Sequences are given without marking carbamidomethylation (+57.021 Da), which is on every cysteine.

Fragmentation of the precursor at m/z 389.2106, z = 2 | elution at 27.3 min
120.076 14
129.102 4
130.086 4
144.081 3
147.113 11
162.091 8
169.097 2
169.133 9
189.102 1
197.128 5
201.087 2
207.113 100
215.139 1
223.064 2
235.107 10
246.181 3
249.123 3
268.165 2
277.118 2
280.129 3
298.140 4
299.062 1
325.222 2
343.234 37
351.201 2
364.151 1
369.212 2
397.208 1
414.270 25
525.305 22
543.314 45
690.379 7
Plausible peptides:
- SFEAPVK | firm, 99%
Modifications: none
Elemental formula: C36H56N8O11
Theoretical neutral mass: 776.4069 Da
Precursor error: -0.3 ppm
Cleavages seen: 6 of 6
Protein match: Signal peptide peptidase (PF3D7_1457000, Q8IKQ9)
Residues: 244-250
Taxon: Plasmodium falciparum
Observed mass: 776.407 Da
Stretches of unproven order: none
Peak identities:
129.102: y1-H2O
130.086: y1-NH3
147.113: y1
169.097: internal AP
169.133: internal PV-CO
197.128: internal PV
201.087: internal EA
207.113: a2
235.107: b2
246.181: y2
249.123: internal FE-CO
268.165: internal APV
277.118: internal FE
280.129: internal EAP-H2O
298.140: internal EAP
325.222: y3-H2O
343.234: y3
364.151: b3
397.208: internal EAPV
414.270: y4
525.305: y5-H2O
543.314: y5
690.379: y6

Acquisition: The origin of the sample is Plasmodium falciparum 3D7. Recorded for this sample: strain: 3D7; material: schizont-stage parasites (saponin-lysed infected erythrocytes); treatment: vehicle (DMSO); time: 11 hours labelling, 34 to 45 hours post-invasion; medium: RPMI 1640 with Albumax II; extract: YnMyr-labelled proteins, neutravidin enriched. Protease for the digest: trypsin. Measurements were performed with Q Exactive as the instrument.